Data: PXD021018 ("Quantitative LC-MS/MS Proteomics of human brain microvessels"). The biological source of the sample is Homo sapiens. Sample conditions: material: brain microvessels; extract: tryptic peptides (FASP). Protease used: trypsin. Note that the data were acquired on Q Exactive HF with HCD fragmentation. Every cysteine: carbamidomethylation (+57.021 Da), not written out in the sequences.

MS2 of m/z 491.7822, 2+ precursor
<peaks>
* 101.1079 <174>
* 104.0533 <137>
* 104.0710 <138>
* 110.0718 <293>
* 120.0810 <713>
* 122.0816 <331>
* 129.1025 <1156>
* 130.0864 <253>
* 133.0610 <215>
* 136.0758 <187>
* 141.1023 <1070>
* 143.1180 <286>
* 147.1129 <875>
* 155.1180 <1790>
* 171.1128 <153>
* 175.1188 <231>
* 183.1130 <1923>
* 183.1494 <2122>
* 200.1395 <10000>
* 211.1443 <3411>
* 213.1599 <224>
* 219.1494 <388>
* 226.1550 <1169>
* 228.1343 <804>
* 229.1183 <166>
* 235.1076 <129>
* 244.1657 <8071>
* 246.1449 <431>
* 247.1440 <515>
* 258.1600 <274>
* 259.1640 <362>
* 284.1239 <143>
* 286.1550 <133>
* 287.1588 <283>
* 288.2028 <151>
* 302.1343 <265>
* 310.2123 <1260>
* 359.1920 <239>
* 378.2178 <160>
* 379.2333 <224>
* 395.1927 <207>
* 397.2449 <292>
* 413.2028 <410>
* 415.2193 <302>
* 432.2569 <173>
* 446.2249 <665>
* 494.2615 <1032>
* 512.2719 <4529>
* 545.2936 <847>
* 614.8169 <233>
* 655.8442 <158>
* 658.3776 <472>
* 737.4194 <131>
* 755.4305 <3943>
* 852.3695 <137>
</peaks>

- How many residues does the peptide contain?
  A total of 9 residues.

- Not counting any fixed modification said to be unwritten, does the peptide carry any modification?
  None.

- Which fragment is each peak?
  101.1079 -> K immonium | 129.1025 -> y1-H2O | 130.0864 -> y1-NH3 | 147.1129 -> y1 | 183.1494 -> int. IP-CO | 200.1395 -> a2 | 211.1443 -> int. IP | 213.1599 -> int. LV | 226.1550 -> y2-H2O | 228.1343 -> b2 | 244.1657 -> y2 | 284.1239 -> int. VSD-H2O | 302.1343 -> int. VSD | 310.2123 -> int. PLV | 359.1920 -> y3 | 378.2178 -> y7(2+) | 397.2449 -> int. PLVS | 415.2193 -> int. LVSD | 446.2249 -> y4 | 512.2719 -> int. PLVSD | 545.2936 -> y5 | 658.3776 -> y6 | 737.4194 -> y7-H2O | 755.4305 -> y7

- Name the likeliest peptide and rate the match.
  NIPLVSDPK (very strong, 99%)

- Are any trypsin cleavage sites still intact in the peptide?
  No, none.